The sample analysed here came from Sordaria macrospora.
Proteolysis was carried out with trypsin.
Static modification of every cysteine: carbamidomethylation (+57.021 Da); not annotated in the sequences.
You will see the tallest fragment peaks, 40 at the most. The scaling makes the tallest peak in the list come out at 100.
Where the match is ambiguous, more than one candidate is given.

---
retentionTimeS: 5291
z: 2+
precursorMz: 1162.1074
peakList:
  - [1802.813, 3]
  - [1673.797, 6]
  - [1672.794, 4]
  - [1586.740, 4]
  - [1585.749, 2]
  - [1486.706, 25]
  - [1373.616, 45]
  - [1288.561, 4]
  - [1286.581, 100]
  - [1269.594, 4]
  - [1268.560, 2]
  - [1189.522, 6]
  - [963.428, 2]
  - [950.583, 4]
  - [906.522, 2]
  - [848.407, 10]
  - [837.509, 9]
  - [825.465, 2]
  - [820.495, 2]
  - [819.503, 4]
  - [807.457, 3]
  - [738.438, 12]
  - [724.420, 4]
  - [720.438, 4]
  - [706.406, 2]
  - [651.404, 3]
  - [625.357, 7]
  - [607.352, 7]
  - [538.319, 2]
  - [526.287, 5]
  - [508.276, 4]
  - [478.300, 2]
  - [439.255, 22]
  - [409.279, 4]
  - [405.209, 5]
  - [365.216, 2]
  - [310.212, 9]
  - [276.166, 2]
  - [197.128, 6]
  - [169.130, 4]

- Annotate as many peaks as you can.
    197.128 internal-PV
  276.166 y2
  310.212 b3
  405.209 y3
  409.279 b4
  439.255 internal-PVLE
  526.287 internal-PVLES
  625.357 internal-PVLESV
  651.404 b6
  738.438 b7
  819.503 b8-H2O
  837.509 b8
  848.407 y7
  950.583 b9
  963.428 y8
  1189.522 y10
  1268.560 y11-H2O
  1286.581 y11
  1373.616 y12
  1486.706 y13
  1585.749 y14
  1672.794 y15
  1673.797 y15 iso1

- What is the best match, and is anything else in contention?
  VIPVLESVLSPPEDQLSDETR [0.98]